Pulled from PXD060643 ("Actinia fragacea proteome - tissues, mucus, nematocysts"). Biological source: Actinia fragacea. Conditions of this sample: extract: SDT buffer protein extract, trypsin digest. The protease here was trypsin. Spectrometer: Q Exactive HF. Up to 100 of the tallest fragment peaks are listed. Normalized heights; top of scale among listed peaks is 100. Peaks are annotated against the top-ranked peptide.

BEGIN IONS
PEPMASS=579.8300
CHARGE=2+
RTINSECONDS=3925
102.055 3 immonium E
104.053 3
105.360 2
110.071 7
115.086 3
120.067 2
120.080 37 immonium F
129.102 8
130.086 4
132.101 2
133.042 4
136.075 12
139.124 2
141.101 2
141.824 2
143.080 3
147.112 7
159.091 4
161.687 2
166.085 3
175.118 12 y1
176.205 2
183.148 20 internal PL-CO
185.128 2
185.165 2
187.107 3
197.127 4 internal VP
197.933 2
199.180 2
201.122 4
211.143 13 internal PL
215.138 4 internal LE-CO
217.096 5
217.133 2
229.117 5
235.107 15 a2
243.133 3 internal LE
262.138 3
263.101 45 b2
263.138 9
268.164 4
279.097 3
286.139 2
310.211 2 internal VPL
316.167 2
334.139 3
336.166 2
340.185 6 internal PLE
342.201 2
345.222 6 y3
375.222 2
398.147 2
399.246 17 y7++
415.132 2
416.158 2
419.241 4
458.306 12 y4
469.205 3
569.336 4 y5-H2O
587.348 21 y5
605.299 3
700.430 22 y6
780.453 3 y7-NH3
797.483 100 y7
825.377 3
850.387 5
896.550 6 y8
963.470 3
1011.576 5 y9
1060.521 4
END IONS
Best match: FDVPLEIGLR (99%)
Elemental formula: C54H87N13O15
Mass error: +0.9 ppm
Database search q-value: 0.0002
Protein: Elongation factor Tu (LOC116308379, A0A6P8JA76)
Neutral mass: 1157.645 Da
Cleavage: one end was not made by the enzyme